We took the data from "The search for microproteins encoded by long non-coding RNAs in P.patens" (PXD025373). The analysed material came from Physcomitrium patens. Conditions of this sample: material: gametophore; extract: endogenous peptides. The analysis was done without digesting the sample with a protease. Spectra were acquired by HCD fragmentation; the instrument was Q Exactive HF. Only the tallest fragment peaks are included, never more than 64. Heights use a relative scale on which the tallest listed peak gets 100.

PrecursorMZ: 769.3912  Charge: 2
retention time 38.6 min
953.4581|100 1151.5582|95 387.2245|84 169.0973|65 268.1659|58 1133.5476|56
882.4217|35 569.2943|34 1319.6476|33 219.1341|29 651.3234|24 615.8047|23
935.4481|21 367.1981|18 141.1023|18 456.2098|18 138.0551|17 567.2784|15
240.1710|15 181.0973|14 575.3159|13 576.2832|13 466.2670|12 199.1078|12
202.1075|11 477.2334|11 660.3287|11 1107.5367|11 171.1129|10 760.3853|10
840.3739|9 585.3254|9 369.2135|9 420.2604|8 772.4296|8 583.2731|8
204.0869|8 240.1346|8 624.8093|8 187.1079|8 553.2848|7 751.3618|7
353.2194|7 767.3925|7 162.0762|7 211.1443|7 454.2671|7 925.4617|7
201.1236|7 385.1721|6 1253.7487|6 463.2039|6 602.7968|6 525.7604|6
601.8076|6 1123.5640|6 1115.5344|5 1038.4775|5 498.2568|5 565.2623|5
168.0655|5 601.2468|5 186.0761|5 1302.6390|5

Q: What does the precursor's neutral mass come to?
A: The calculation (m/z − 1.00728) × 2 returns 1536.768 Da.

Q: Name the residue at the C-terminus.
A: Threonine, written T.

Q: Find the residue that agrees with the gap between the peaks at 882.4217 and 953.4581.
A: The spacing comes out at 71.0364. That corresponds to alanine (A), residue mass 71.0371.

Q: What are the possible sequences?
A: LPAATDPTDAPTPAVT
Posterior probability: 0.95

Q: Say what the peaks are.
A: 141.1023 -> int. PA-CO, 169.0973 -> int. PA, 171.1129 -> int. AV, 181.0973 -> int. PT-H2O, 199.1078 -> int. PT, 201.1236 -> y2-H2O, 211.1443 -> b2, 219.1341 -> y2, 240.1346 -> int. PAA, 268.1659 -> int. PAV, 353.2194 -> b4, 367.1981 -> int. APTP, 369.2135 -> y4-H2O, 385.1721 -> int. ATDP, 387.2245 -> y4, 454.2671 -> b5, 456.2098 -> int. PAATD, 466.2670 -> int. PTPAV, 569.2943 -> b6, 583.2731 -> int. PTDAPT, 585.3254 -> y6, 760.3853 -> p-H2O++, 767.3925 -> b8, 882.4217 -> b9, 925.4617 -> a10, 935.4481 -> b10-H2O, 953.4581 -> b10, 1123.5640 -> a12, 1133.5476 -> b12-H2O, 1151.5582 -> b12, 1319.6476 -> b14

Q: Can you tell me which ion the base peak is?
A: m/z 953.4581 is b10: the first 10 residues (LPAATDPTDA), charge 1+.